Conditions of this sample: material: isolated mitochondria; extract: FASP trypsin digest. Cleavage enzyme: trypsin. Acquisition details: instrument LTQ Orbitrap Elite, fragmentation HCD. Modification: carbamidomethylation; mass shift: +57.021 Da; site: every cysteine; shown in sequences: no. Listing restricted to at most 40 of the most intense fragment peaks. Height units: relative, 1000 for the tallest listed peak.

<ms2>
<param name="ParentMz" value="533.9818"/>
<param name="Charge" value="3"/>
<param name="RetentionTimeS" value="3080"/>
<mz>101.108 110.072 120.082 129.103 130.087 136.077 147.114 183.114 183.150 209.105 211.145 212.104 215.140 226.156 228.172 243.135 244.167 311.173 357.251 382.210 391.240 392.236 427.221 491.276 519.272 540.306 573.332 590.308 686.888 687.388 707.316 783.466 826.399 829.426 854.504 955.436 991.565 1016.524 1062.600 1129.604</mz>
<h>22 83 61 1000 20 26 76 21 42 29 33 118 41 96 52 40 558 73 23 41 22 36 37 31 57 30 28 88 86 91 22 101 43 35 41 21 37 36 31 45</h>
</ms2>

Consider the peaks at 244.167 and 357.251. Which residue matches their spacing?
The peaks are 113.084 apart, matching leucine or isoleucine (L/I) with residue mass 113.084.

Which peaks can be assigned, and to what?
y1 = 147.114 | y2 = 244.167 | y3 = 357.251 | y5 = 573.332 | y7 = 783.466 | y7(2+) = 392.236 | y8 = 854.504 | y9 = 991.565 | y10 = 1062.600 | y13(2+) = 686.888 | b2 = 228.172 | y1-18 = 129.103 | y1-17 = 130.087 | y2-18 = 226.156 | b2-17 = 211.145 | internal-PNV = 311.173 | internal-PNVA = 382.210 | internal-PLSE = 427.221 | internal-PNVAH = 519.272 | internal-PLSEL = 540.306 | internal-PNVAHA = 590.308 | immonium K = 101.108 | immonium H = 110.072 | y13(2+) isotope = 687.388

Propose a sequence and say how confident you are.
VKPNVAHAPLSELPK
Estimated confidence: 0.99